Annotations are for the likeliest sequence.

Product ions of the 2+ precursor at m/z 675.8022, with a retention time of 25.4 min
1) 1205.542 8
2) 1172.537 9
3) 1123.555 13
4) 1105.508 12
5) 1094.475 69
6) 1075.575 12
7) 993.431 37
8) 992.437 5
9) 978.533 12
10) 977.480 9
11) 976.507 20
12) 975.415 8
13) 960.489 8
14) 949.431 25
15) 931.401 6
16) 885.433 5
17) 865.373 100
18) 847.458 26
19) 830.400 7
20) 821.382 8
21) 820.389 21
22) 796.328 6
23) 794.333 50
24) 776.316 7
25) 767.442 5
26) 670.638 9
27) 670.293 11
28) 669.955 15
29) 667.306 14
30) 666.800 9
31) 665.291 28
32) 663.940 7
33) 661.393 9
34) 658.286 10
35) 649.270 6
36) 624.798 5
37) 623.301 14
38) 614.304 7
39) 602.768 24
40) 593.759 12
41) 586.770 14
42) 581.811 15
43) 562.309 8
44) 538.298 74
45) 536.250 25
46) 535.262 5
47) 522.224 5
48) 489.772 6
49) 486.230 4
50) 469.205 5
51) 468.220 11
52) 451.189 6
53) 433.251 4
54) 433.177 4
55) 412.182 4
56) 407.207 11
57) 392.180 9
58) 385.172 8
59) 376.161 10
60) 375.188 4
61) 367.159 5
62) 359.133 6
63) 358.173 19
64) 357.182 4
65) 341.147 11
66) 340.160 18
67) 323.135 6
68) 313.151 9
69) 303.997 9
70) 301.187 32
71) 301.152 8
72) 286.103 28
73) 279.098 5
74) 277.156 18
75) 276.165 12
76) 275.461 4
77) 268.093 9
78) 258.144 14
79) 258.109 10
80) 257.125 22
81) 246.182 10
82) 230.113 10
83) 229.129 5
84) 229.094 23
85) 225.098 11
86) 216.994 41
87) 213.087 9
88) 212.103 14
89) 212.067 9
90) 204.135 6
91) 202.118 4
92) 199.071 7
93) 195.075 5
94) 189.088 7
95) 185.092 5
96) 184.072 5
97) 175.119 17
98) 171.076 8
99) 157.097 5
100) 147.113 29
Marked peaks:
- 175.12: y1
- 229.13: a3
- 257.13: b3
- 276.17: y2
- 301.15: AQT internal
- 340.16: b4-H2O
- 341.15: b4-NH3
- 358.17: b4
- 407.21: y3
- 468.22: b5-H2O
- 469.21: b5-NH3
- 486.23: b5
- 536.25: y4
- 602.77: y10-H2O 2+
- 665.29: y5
- 666.80: precursor-H2O 2+
- 667.31: precursor-H2O 2+ 13C
- 776.32: y6-H2O
- 794.33: y6
- 865.37: y7
- 975.42: y8-H2O
- 993.43: y8
- 1094.48: y9
Proposed sequence: GAQTQAEEEMTR
Assignment confidence: very high
Alternative assignments: none
Formula: C52H87N17O23S | Theoretical neutral mass: 1349.5881 Da | Explained intensity: 37% | Cleavages seen: 9 of 11 | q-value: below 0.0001 | Source protein: Follistatin-related protein 1 (FSTL1, Q58D84) | Residues: 273-284 | Species: Bos taurus | Measured neutral mass: 1349.590 Da | Residues whose order the peaks leave open: G1-Q3

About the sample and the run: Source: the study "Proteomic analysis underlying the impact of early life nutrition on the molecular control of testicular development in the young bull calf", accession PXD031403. The sample was prepared from Bos taurus. The sample: material: testes parenchyma. Proteins were digested with trypsin. Peptides were fragmented with HCD and the spectra were recorded on Q Exactive.